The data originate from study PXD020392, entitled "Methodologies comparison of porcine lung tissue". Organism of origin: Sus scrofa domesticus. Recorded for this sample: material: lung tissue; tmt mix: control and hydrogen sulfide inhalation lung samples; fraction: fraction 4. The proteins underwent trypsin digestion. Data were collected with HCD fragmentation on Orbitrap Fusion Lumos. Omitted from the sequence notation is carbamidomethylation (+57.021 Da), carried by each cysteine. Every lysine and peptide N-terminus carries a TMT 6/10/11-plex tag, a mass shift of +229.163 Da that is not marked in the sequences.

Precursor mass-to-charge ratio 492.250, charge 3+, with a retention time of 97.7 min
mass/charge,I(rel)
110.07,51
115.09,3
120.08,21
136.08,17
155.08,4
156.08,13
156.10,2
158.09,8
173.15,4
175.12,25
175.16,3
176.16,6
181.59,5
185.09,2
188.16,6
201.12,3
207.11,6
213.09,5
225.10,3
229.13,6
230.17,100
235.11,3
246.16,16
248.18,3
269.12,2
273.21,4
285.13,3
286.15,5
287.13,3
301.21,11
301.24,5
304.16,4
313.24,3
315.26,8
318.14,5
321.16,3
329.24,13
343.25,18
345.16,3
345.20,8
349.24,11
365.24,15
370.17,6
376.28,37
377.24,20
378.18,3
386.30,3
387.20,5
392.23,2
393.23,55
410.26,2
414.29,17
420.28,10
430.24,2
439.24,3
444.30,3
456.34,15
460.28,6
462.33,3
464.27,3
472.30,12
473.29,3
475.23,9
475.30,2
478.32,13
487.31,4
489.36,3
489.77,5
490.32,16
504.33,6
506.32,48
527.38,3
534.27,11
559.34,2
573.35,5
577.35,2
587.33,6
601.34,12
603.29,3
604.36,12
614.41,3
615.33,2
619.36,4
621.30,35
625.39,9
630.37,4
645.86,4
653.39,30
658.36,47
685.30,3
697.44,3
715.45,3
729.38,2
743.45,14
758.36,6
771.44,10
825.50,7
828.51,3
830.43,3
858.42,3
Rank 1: YIFHSFM(+15.99)ER, firm
Mods: oxidation on M7
Fragment matches: [(230.17, "tag ion"), (393.23, "b1"), (110.07, "imm(H)"), (506.32, "b2"), (621.30, "y5-CH4SO"), (653.39, "b3"), (175.12, "y1"), (120.08, "imm(F)"), (136.08, "imm(Y)"), (365.24, "a1"), (478.32, "a2"), (534.27, "y4-CH4SO"), (625.39, "a3"), (158.09, "y1-NH3"), (758.36, "y6-CH4SO"), (387.20, "y3-CH4SO"), (286.15, "y2-H2O"), (304.16, "y2"), (287.13, "y2-NH3"), (439.24, "b5++"), (685.30, "y5"), (430.24, "b5-H2O++")]